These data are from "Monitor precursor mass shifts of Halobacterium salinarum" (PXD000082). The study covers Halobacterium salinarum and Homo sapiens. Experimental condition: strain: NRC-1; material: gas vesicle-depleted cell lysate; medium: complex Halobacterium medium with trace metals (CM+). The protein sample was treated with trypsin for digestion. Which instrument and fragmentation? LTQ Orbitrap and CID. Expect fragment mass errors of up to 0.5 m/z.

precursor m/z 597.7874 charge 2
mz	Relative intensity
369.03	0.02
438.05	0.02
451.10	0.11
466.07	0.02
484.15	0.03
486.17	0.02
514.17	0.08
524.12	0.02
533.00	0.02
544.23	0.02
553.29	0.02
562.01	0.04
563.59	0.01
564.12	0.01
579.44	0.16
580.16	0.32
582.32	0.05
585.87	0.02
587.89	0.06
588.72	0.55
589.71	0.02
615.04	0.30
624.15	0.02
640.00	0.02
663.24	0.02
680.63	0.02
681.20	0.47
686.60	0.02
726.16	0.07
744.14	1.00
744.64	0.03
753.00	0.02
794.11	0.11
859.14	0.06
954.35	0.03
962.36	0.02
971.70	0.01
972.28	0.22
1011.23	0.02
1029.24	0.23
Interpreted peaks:
| m/z | ion |
|---|---|
| 451.10 | y(4) |
| 580.16 | y(5) +E |
| 681.20 | y(6) +T |
| 794.11 | y(7) +L |
| 514.17 | b(4) |
| 615.04 | b(5) +T |
| 744.14 | b(6) +E |
| 859.14 | b(7) +D |
| 972.28 | b(8) +L |
| 1029.24 | b(9) +G |
| 562.01 | y(5)-18 |
| 726.16 | b(6)-18 |
| 954.35 | b(8)-18 |
| 588.72 | parent-18^2 |
Likeliest peptide: VDWLTEDLGF
How sure: secure
PTMs: none
Backbone bonds with an ion: 7 of 9
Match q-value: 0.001
Observed mass: 1193.560 Da
Termini: one end was not made by the enzyme
Residues the ladder does not order: V1-W3